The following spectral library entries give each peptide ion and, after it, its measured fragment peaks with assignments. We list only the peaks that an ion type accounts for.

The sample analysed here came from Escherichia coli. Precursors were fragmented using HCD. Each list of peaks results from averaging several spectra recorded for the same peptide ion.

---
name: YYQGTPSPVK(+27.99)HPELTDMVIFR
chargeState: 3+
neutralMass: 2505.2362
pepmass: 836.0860
mz_values: [136.0758, 175.1189, 299.1391, 327.1331, 340.1867, 353.2183, 441.2348, 537.3094, 665.3809, 855.4566, 881.4544, 890.4686, 947.4992, 994.5444, 1082.0570, 1105.5555, 1123.5909, 1220.6316, 1357.6979]
intensity_values: [100, 10, 55, 13, 32, 34, 10, 8, 21, 21, 7, 15, 21, 9, 7, 38, 6, 79, 21]
assignment: ["immonium Y", "y1", "a2", "b2", "internal PEL", "internal PVK(+27.99)", "y7 2+", "internal PSPVK(+27.99)", "y5", "y14 2+", "y7", "y15-NH3 2+", "y16 2+", "y8", "y19-NH3 2+", "y9-H2O", "y9", "y10", "y11"]
Confidence: 85%
Also possible: YYQGTPS(+27.99)PVKHPELTDMVIFR, probability 10%

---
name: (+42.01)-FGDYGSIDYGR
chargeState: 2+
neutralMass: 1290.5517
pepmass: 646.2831
mz_values: [120.0811, 136.0759, 158.0922, 162.0915, 175.1191, 201.1221, 219.1132, 229.0972, 232.1409, 247.1076, 344.1241, 362.1347, 395.2038, 510.2297, 623.3159, 710.3460, 749.3586, 767.3681, 930.4307, 1045.4592, 1102.4832]
intensity_values: [53, 69, 5, 58, 23, 5, 16, 40, 10, 18, 13, 81, 55, 24, 16, 32, 13, 100, 40, 30, 18]
assignment: ["immonium F", "immonium Y", "y1-NH3", "a1", "y1", "internal SI", "a2", "b2-H2O", "y2", "b2", "b3-H2O", "b3", "y3", "y4", "y5", "y6", "y7-H2O", "y7", "y8", "y9", "y10"]
Confidence: 99%

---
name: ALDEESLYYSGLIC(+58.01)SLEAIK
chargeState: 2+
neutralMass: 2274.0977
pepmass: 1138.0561
mz_values: [129.1026, 130.0864, 136.0758, 147.1131, 260.1970, 300.1599, 331.2332, 429.1988, 460.2783, 627.2676, 645.2722, 660.3945, 740.3474, 1104.5966]
intensity_values: [52, 74, 100, 98, 64, 83, 56, 54, 51, 81, 56, 68, 70, 84]
assignment: ["y1-H2O", "y1-NH3", "immonium Y", "y1", "y2", "b3", "y3", "b4", "y4", "b6-H2O", "b6", "y6", "b7-H2O", "y10"]
Confidence: 99%

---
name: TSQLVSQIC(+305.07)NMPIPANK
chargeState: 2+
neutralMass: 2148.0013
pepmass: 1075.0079
mz_values: [169.0973, 216.0978, 243.1451, 244.1289, 261.1557, 283.1402, 299.1353, 317.1456, 332.1927, 341.2182, 402.2350, 411.2344, 412.2187, 429.2456, 430.2324, 493.2778, 501.3035, 511.2882, 529.2993, 616.3329, 639.3834, 726.3814, 744.3882, 770.4227, 857.4729, 884.4667, 1066.5050, 1292.5448, 1405.6335, 1510.6462, 1516.6663, 1533.6832, 1603.7039, 1620.7213, 1719.7924, 1720.7812]
intensity_values: [3, 5, 2, 3, 16, 8, 9, 20, 4, 3, 6, 6, 10, 100, 32, 2, 3, 5, 10, 2, 22, 2, 3, 6, 4, 3, 2, 8, 6, 2, 2, 2, 3, 20, 5, 6]
assignment: ["internal PA", "internal SQ", "y2-H2O", "y2-NH3", "y2", "internal PAN", "b3-H2O", "b3", "y3", "internal QLV", "a4", "y4-H2O", "b4-H2O", "y4", "b4", "internal PIPAN", "a5", "b5-H2O", "b5", "b6", "y6", "b7-H2O", "b7", "y7", "b8", "y8", "prec-NH3 2+", "y9", "y10", "b11", "y11-NH3", "y11", "y12-NH3", "y12", "y13", "b13"]
Confidence: 99%

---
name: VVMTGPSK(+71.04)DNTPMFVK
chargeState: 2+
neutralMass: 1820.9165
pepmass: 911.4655
mz_values: [129.1025, 130.0866, 147.1130, 171.1492, 199.1444, 201.1054, 229.1004, 233.0942, 246.1811, 330.1850, 376.1695, 393.2501, 431.2334, 475.2372, 488.2538, 621.3430, 722.3915, 803.4001, 836.4357, 951.4584, 952.4753, 1429.6931, 1492.7563]
intensity_values: [27, 20, 48, 67, 100, 7, 11, 13, 39, 17, 10, 28, 7, 4, 7, 45, 8, 8, 15, 18, 7, 8, 18]
assignment: ["y1-H2O", "y1-NH3", "y1", "a2", "b2", "internal PM-CO", "internal PM", "internal MT", "y2", "b3", "internal PMF", "y3", "b4", "internal PMFV", "b5", "y5", "y6", "y14-H2O 2+", "y7", "y8", "y8 isotope", "b13", "y13"]
Confidence: 99%